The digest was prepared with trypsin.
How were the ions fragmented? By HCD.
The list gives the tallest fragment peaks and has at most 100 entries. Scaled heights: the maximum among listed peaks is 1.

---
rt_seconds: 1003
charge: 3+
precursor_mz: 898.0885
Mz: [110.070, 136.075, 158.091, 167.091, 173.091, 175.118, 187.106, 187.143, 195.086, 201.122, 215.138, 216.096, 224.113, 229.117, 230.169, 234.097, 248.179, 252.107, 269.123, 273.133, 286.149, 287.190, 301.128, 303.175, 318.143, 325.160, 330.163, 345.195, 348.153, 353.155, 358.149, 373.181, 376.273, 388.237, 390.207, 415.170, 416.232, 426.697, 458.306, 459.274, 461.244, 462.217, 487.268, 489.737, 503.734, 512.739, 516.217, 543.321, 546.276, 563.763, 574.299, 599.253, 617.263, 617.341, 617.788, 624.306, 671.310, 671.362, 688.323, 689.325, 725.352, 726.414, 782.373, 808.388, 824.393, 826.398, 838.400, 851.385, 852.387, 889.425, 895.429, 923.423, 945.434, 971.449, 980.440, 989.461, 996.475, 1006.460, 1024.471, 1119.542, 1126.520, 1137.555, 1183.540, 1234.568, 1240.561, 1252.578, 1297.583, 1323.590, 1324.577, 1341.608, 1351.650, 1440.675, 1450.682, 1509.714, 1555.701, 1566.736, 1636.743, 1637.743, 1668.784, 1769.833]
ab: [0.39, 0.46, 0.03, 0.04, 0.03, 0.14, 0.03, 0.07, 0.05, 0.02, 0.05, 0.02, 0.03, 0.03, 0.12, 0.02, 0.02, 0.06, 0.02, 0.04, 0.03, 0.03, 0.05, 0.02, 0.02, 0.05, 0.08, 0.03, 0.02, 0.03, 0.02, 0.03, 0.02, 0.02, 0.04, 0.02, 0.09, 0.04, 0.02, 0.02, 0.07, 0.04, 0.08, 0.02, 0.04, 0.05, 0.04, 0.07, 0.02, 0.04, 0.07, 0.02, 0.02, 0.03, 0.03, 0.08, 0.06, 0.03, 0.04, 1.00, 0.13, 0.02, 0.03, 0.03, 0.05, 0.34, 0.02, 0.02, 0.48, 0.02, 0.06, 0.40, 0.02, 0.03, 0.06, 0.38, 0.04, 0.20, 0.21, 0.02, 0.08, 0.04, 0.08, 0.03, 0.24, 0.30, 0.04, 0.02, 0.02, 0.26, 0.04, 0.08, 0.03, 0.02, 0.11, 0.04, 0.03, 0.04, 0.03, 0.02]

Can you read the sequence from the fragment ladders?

In neutral form, the 3+ precursor at m/z 898.0885 has a mass of 2691.244 Da.

y series, read from the C-terminus, starting from water plus a proton (19.018):
y1 175.118: +156.100 = R
y2 303.175: +128.057 = Q
y3 390.207: +87.032 = S
y4 461.244: +71.037 = A
y5 624.306: +163.062 = Y
y6 725.352: +101.046 = T
y7 826.398: +101.046 = T
y8 989.461: +163.063 = Y
y9 1126.520: +137.059 = H
y10 1183.540: +57.020 = G
y11 1240.561: +57.021 = G
y12 1341.608: +101.047 = T
y13 1440.675: +99.067 = V
y14 1555.701: +115.026 = D
y15 1668.784: +113.083 = L/I
y16 1769.833: +101.049 = T
Going from the last y ion to the whole peptide (MH+): 922.42 = a gap that this step does not resolve

b ladder from the N-terminus, baseline proton = 1.007:
b1 287.190: +286.183 = G with the terminal +229.16
b2 416.232: +129.042 = E
b3 487.268: +71.036 = A
b4 574.299: +87.031 = S
b5 689.325: +115.026 = D
b6 852.387: +163.062 = Y
b7 923.423: +71.036 = A
b8 1024.471: +101.048 = T
b9 1137.555: +113.084 = L/I
b10 1252.578: +115.023 = D
b11 1351.650: +99.072 = V
b13 1509.714: +158.064 = possibly A + S, or G + T
b14 1566.736: +57.022 = G

The peptide in the match is [TMT6plex]-GEASDYATLDVTGGHYTTYASQR, at 2691.262 Da by calculation. Caveat: nothing in these steps tells L from I.

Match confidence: very strong, 99%
Marked peaks:
mz,ion
110.070,H immonium
136.075,Y immonium
158.091,y1-NH3+
167.091,internal GH-CO
173.091,internal AT
175.118,y1+
187.143,internal TL-CO
195.086,internal GH
201.122,internal VT
215.138,internal TL
216.096,internal SQ
229.117,internal LD
230.169,tag ion
252.107,internal GGH
273.133,internal HY-CO
286.149,y2-NH3+
287.190,b1+
301.128,internal HY
303.175,y2+
330.163,internal TLD
353.155,internal TGGH
358.149,internal GHY
373.181,y3-NH3+
388.237,a2+
390.207,y3+
415.170,internal GGHY
416.232,b2+
459.274,a3+
461.244,y4+
487.268,b3+
563.763,y9++
574.299,b4+
624.306,y5+
671.310,y12++
689.325,b5+
725.352,y6+
808.388,y7-H2O+
824.393,a6+
826.398,y7+
852.387,b6+
895.429,a7+
923.423,b7+
971.449,y8-H2O+
989.461,y8+
996.475,a8+
1006.460,b8-H2O+
1024.471,b8+
1119.542,b9-H2O+
1126.520,y9+
1137.555,b9+
1183.540,y10+
1234.568,b10-H2O+
1240.561,y11+
1252.578,b10+
1323.590,y12-H2O+
1324.577,y12-NH3+
1341.608,y12+
1351.650,b11+
1440.675,y13+
1509.714,b13+
1555.701,y14+
1566.736,b14+
1668.784,y15+
1769.833,y16+